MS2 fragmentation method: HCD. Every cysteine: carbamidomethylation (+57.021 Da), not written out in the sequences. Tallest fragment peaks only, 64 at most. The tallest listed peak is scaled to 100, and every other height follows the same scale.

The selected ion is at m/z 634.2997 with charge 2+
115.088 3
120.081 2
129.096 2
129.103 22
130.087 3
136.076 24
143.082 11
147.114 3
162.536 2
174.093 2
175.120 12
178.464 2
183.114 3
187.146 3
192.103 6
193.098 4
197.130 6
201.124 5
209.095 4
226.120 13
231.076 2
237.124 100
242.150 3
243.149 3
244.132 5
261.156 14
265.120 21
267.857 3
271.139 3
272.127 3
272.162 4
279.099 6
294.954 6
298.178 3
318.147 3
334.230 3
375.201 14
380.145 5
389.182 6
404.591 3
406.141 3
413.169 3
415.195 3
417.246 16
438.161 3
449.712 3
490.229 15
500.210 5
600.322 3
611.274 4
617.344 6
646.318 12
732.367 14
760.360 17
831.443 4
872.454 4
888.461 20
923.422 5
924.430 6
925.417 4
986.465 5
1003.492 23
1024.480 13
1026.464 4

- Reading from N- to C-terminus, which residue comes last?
  K = lysine.

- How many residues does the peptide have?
  11 residues long.

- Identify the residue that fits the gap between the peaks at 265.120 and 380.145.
  Peak-to-peak difference 115.025; matches asparagine (N) with deamidation, residue mass 115.027.

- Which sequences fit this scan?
  TYN[+0.9840]GVDNNKNK
Conf.: 0.99

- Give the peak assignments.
  y1-H2O (129.103), y1-NH3 (130.087), Imm-Y (136.076), y1 (147.114), a2 (237.124), y2-NH3 (244.132), y2 (261.156), b2 (265.120), int N[+0.9840]GV (272.127), int YN[+0.9840] (279.099), b3 (380.145), y5-NH3 (600.322), y5 (617.344), y6 (732.367), y7 (831.443), y8 (888.461), y9-NH3 (986.465), y9 (1003.492)

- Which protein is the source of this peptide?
  Septin-7 (SEPTIN7, Q16181), residues 318 to 328.